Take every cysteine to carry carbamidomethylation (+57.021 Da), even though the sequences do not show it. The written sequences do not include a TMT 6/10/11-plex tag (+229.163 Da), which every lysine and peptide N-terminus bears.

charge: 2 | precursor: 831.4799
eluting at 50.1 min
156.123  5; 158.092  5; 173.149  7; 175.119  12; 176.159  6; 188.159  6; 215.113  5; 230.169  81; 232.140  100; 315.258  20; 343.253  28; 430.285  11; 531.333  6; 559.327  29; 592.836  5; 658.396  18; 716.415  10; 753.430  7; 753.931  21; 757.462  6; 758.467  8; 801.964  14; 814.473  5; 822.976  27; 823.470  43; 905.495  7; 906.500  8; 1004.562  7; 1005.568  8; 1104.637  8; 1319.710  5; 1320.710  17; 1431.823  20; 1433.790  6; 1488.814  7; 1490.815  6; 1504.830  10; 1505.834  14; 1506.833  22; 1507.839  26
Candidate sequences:
1. LSEVVGSGKDGR - 0.99
Modified residues: only the fixed ones
Monoisotopic mass: 1660.9514 Da
Bonds covered: 7 of 11
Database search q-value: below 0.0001
From protein: Lipoamide acyltransferase component of branched-chain alpha-keto acid dehydrogenase complex, mitochondrial (Dbt, P53395)
Stretches of unproven order: G6-D10
Peak identities:
y1	175.119
y2	232.140
y7	905.495
y8	1004.562
y11	1319.710
b1	343.253
b2	430.285
b3	559.327
b4	658.396
b5	757.462
y1-NH3	158.092
y2-NH3	215.113
a1	315.258
a3	531.333
whole tag	230.169
y7 isotope	906.500
y8 isotope	1005.568

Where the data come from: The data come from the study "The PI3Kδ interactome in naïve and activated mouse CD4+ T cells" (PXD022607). The biological material was derived from Mus musculus. Sample details: material: CD4+ T cell blasts; extract: streptavidin affinity purification; mixed: p110δ-AviTag vs control pull-down, unstimulated vs TCR-stimulated. Peptides were produced with trypsin as the protease. Spectra were acquired by HCD fragmentation; the instrument was Q Exactive Plus.